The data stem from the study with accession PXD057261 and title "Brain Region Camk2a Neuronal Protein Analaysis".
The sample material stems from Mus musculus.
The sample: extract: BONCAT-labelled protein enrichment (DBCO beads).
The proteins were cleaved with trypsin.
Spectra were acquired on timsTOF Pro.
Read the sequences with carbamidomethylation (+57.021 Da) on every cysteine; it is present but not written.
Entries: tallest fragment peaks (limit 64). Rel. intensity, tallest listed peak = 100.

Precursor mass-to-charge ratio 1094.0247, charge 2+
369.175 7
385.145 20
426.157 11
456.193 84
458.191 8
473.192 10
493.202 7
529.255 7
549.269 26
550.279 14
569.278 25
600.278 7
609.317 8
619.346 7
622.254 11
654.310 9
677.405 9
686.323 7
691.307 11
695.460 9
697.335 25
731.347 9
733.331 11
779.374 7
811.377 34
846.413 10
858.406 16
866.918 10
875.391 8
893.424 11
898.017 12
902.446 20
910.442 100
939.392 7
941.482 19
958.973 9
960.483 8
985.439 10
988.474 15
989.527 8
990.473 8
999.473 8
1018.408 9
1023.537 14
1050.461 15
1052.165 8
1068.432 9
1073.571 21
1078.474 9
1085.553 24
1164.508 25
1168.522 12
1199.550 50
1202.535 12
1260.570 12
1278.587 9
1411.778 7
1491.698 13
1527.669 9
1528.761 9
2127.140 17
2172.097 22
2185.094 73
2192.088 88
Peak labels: 456.193 = b4 | 569.278 = b5 | 697.335 = b6 | 811.377 = b7 | 893.424 = b8-17 | 910.442 = b8 | 1023.537 = b9 | 1050.461 = y10 | 1164.508 = y11 | 1260.570 = y12-17
Leading candidate: CQ[Ammonia-loss]LALQNVLNDSDDGDVSLK
ID confidence: 0.40
Other possibilities: none of these - 0.60